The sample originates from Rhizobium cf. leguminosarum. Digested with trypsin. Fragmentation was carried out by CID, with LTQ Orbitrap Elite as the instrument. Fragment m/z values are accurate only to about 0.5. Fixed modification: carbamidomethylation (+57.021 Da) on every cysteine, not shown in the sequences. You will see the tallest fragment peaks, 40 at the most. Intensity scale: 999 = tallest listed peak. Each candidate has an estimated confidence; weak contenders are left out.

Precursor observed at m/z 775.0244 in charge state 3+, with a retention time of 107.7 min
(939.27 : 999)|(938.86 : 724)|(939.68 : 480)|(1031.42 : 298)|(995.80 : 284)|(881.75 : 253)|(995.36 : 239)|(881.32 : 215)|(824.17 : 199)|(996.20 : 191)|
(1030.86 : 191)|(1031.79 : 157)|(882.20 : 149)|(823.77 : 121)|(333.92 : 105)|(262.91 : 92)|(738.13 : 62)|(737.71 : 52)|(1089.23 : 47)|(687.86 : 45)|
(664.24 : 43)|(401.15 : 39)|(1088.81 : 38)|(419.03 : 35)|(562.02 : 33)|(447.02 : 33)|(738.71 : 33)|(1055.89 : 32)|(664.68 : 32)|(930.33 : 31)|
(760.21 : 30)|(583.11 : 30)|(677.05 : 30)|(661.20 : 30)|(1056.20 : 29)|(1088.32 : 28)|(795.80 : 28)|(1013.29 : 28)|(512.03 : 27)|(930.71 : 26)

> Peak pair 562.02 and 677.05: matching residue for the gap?
Here the gap is 115.03, a match for aspartate (D) with its residue mass of 115.03.

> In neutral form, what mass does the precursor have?
The neutral mass is 2322.051 Da, from (m/z − 1.00728) × 3.

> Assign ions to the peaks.
262.91 -> b2 | 333.92 -> b3 | 447.02 -> b4 | 512.03 -> y4 | 562.02 -> b5 | 583.11 -> y5 | 664.24 -> y13++ | 677.05 -> b6 | 737.71 -> y14++ | 824.17 -> y16++ | 881.75 -> y17++ | 939.27 -> y18++ | 995.80 -> y19++ | 1031.42 -> y20++ | 1088.32 -> y21++

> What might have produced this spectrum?
1) FDALDDGDFAAAFEAALAAHER (very strong, 99%)